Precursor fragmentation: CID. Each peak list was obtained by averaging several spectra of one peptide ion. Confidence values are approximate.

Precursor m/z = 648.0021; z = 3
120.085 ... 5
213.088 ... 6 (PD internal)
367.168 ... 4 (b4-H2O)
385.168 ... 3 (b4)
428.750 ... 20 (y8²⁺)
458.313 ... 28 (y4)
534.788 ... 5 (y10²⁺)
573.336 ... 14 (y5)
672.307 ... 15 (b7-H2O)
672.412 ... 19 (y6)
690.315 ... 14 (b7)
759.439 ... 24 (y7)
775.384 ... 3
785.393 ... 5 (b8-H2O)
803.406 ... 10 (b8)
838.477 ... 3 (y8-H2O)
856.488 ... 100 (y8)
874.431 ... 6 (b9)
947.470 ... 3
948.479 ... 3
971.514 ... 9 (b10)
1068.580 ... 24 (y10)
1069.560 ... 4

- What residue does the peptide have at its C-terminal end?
  R = arginine.

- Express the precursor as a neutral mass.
  1940.984 Da, which is the difference m/z − 1.00728 multiplied by 3.

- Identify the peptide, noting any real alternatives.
    TPDATFGIAPDPSVDGILR, probability 99%

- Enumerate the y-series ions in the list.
  y4, y5, y6, y7, y8 and y10.

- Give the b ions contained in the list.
  b4, b7, b8, b9 and b10.

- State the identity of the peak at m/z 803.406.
  m/z 803.406, ion b8, the first 8 residues (TPDATFGI), charge 1+.

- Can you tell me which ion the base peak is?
  m/z 856.488 is assigned as y8, that is, the last 8 residues (PSVDGILR), charge 1+.